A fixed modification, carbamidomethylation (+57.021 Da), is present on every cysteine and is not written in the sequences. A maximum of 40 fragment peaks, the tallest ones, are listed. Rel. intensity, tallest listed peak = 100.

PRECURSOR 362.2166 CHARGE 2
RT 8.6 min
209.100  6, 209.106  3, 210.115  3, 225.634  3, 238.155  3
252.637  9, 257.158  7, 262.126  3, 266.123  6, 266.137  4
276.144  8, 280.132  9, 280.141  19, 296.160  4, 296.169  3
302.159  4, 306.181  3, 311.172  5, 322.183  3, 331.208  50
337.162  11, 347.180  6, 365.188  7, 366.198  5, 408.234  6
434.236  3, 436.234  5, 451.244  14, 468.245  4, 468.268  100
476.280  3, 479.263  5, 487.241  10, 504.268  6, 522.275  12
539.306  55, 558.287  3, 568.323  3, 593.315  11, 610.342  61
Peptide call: LAAHGVR
Estimated confidence: 0.99
Alternatives: nothing close
Mods: none
Mass error: -0.2 ppm
Bonds covered: 4 of 6
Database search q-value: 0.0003
Neutral mass: 722.419 Da
Assignments: 238.16 b3-H2O; 257.16 y2-NH3; 266.12 int. AHG; 280.14 int. AAH; 331.21 y3; 337.16 int. AAHG; 451.24 y4-NH3; 468.27 y4; 522.28 y5-NH3; 539.31 y5; 593.32 y6-NH3; 610.34 y6

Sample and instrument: The sample under study is from Caulobacter vibrioides NA1000. Sample conditions: strain: NA1000; medium: PYE. Enzymatic digestion was performed using trypsin. Instrument of acquisition: timsTOF Pro.